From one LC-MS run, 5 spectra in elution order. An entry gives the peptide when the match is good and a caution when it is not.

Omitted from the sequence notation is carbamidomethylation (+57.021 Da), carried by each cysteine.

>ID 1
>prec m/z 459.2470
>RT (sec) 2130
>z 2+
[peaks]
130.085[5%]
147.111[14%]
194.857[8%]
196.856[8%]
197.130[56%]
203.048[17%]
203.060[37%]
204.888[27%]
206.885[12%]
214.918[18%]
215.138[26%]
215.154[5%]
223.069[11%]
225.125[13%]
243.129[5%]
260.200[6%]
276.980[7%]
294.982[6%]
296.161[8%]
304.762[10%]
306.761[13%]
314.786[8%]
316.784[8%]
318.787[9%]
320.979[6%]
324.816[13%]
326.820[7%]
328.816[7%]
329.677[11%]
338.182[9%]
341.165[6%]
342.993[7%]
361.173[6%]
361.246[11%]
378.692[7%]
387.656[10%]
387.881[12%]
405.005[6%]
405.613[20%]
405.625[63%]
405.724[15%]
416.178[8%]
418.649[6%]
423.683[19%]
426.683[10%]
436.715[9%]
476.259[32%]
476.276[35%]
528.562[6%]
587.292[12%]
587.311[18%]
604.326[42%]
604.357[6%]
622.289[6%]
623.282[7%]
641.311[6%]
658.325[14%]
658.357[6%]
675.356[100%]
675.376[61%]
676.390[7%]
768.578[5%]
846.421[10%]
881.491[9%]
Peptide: ELAQDTIK
How sure: 0.99
PTMs: none; Share of listed intensity explained: 27%; From protein: SPINT3 isoform 1 (SPINT3, A0A6D2WI68); Location: 22-29; Peptide ends: one end was not made by the enzyme
Labelled peaks: 147.11: y1 +K, 260.20: y2 +I, 361.25: y3 +T, 476.28: y4 +D, 604.33: y5 +Q, 675.38: y6 +A, 338.18: y6++, 130.09: y1-NH3, 587.31: y5-NH3, 329.68: y6-NH3++, 225.13: b2-H2O, 296.16: b3-H2O, 215.14: a2, 416.18: internal AQDT

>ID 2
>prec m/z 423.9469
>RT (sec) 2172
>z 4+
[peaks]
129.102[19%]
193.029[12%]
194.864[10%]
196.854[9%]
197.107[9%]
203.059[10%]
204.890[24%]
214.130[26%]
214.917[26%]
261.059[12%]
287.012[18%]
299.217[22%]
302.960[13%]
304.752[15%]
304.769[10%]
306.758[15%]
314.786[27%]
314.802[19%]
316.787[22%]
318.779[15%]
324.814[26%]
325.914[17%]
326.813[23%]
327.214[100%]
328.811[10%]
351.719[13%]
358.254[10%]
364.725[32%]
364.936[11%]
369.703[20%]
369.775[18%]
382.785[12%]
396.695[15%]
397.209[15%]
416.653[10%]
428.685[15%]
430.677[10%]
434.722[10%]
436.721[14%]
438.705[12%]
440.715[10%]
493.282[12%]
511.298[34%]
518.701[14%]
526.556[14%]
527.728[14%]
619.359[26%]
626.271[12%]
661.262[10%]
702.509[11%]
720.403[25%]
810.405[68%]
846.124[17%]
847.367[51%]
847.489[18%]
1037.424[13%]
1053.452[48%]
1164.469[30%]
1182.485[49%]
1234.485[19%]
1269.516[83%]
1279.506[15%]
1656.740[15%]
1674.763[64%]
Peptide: unidentified

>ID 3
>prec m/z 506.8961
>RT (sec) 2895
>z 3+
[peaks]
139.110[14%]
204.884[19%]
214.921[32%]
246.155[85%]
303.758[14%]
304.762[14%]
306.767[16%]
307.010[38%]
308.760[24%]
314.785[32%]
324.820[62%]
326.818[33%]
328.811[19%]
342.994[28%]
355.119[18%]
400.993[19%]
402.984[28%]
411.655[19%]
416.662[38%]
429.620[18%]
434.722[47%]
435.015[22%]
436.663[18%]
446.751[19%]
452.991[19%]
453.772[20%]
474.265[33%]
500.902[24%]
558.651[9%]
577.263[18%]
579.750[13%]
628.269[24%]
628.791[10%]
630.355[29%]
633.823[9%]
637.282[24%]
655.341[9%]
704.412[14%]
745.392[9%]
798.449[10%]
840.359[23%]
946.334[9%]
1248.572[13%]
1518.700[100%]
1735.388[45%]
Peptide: DHLLAEGDGVLDAR plus a calcium ion in place of two protons (+37.947 Da), site not determined
How sure: 0.40
Alternative assignments: anything else, 0.60
Labelled peaks: 246.16: y2 +AR, 474.27: y4 +LD, 630.36: y6 +GV, 840.36: y8 +GD(+37.95), 577.26: y11++ +LAE, 579.75: b11++, 637.28: b12++ +D, 1248.57: y12-H2O, 628.27: b12-H2O++, 500.90: parent-H2O+++

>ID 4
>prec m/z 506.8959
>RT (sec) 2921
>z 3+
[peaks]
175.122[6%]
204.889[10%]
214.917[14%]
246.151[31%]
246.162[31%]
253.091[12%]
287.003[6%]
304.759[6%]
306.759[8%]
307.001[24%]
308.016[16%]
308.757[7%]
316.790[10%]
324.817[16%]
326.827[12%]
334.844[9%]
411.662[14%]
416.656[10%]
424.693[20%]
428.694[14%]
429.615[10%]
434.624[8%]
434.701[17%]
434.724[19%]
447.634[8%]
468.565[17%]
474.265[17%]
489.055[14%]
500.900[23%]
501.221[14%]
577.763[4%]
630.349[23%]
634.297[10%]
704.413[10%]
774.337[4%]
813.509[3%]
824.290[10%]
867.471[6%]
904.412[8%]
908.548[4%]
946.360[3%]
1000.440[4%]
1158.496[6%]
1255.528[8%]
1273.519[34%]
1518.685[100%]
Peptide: DHLLAEGDGVLDAR with a calcium ion in place of two protons (+37.947 Da) (unlocalised)
How sure: 0.90
From protein: Profilin (PFN3, A0A2I3RE90); Location: 76-89
Labelled peaks: 175.12: y1 +R, 246.15: y2 +A, 474.27: y4 +LD, 630.35: y6 +GV, 253.09: b2 +DH, 946.36: b9, 1158.50: b11 +VL, 1273.52: b12 +D, 1255.53: b12-H2O, 500.90: parent-H2O+++, 501.22: parent-NH3+++

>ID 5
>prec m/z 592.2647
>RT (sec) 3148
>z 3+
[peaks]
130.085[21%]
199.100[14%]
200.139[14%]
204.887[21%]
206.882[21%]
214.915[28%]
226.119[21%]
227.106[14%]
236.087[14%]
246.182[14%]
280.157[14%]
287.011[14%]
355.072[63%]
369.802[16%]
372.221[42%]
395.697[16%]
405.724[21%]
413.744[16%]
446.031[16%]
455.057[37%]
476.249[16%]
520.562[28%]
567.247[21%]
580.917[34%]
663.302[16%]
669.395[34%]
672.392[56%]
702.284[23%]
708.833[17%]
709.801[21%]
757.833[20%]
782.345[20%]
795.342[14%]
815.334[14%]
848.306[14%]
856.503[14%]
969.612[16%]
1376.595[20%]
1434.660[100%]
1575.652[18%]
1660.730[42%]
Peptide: NPEPWETVDPTVPQK and a calcium ion in place of two protons (+37.947 Da), position not fixed by the fragments
How sure: 0.40
Alternative assignments: anything else, 0.60
Labelled peaks: 372.22: y3 +PQK, 669.40: y6 +PTV, 1434.66: y12, 782.35: y13++ +E, 1660.73: y14 +P, 130.09: y1-NH3, 567.25: y10-H2O++, 708.83: y12-H2O++

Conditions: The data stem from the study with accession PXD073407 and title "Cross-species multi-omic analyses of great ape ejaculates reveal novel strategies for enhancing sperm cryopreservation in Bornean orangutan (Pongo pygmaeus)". Species in the dataset: Pan troglodytes and Pongo pygmaeus. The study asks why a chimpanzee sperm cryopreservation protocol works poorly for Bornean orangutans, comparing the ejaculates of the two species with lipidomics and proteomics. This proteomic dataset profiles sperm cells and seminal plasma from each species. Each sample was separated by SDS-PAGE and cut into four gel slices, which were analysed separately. The sample: material: sperm cells. Digestion was done with trypsin. Acquisition was done on Orbitrap Fusion.